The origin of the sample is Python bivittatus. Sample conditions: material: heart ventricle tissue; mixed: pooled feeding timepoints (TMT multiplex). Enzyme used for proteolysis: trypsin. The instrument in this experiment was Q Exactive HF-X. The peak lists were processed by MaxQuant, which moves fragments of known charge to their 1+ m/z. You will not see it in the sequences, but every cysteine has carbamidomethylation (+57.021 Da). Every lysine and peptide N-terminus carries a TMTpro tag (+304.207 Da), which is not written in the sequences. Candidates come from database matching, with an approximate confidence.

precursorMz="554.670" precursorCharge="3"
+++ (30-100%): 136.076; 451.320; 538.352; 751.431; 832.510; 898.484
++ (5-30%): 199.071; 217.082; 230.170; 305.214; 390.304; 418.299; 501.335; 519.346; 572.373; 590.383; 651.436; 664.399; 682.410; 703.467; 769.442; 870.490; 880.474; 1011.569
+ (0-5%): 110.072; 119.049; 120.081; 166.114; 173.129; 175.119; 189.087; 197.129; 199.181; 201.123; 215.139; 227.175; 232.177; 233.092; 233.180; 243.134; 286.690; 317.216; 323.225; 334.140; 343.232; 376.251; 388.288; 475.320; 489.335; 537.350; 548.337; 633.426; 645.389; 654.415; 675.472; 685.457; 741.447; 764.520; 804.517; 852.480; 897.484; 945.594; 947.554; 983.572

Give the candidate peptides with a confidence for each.
ITYSELLSK - 99%

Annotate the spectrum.
538.352 [y2]; 898.484 [b5]; 136.076 [imm(Y)]; 751.431 [b4-H2O]; 451.320 [y1]; 519.346 [b2]; 651.436 [y3]; 418.299 [b1]; 682.410 [b3]; 769.442 [b4]; 880.474 [b5-H2O]; 1011.569 [b6]; 870.490 [a5]; 199.071 [int. SE-H2O]; 501.335 [b2-H2O]; 305.214 [tag ion]; 664.399 [b3-H2O]; 217.082 [int. SE]; 390.304 [a1]; 633.426 [y3-H2O]; 199.181 [int. LL-CO]; 654.415 [a3]; 983.572 [a6]; 764.520 [y4]; 243.134 [int. EL]; 201.123 [int. LS]; 215.139 [int. EL-CO]; 173.129 [int. LS-CO]; 741.447 [a4]; 227.175 [int. LL]; 189.087 [int. SE-CO]; 317.216 [y3-H2O²⁺]

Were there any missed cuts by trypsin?
None present.

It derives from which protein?
Propionate--CoA ligase (ACSS2, A0A9F3W016), residues 120 to 128.

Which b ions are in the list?
b1, b2, b3, b4, b5 and b6.